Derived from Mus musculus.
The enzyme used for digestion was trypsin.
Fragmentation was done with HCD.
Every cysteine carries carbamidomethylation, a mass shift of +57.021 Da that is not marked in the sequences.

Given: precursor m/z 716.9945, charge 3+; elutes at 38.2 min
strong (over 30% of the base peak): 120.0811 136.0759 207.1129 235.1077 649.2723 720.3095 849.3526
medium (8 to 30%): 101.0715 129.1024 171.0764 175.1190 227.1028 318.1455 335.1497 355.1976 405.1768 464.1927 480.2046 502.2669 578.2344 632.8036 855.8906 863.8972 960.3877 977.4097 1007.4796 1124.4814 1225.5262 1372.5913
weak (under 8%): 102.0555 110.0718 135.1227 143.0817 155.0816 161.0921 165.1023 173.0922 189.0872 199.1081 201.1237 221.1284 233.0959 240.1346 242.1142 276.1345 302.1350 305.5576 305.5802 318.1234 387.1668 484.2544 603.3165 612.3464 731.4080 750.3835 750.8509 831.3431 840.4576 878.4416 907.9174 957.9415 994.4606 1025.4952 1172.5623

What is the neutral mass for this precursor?
2147.962 Da, i.e. (m/z − 1.00728) × 3.

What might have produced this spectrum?
  YATSPEKFTFQEAANECR (confidence 0.99)

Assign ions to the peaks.
- imm Q, 101.07
- imm E, 102.06
- imm F, 120.08
- imm Y, 136.08
- AA internal, 143.08
- AT-18 internal, 155.08
- TS-28 internal, 161.09
- TS-18 internal, 171.08
- AT internal, 173.09
- y1, 175.12
- TS internal, 189.09
- PE-28 internal, 199.11
- a2, 207.11
- PE internal, 227.10
- b2, 235.11
- FQ internal, 276.13
- y2-17, 318.12
- b3-18, 318.15
- y2, 335.15
- PEK internal, 355.20
- b4-18, 405.18
- y3, 464.19
- y8-18^2+, 480.20
- PEKF internal, 502.27
- y4, 578.23
- PEKFT internal, 603.32
- y6, 720.31
- PEKFTF internal, 750.38
- b13^2+, 750.85
- y7-18, 831.34
- y7, 849.35
- y14^2+, 863.90
- b16^2+, 907.92
- y16^2+, 957.94
- y8-17, 960.39
- y8, 977.41
- b9-18, 1007.48
- b9, 1025.50
- y9, 1124.48
- b10, 1172.56
- y10, 1225.53
- y11, 1372.59

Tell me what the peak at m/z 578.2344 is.
Ion: y4. m/z: 578.2344. Corresponds to the last 4 residues (NECR), charge 1+.

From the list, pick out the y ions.
y1, y2, y3, y4, y6, y7, y8, y9, y10, y11, y14 and y16.

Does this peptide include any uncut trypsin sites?
1, located after K7.

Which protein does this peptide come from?
Aggrecan core protein (Acan, Q61282), residues 257 to 274.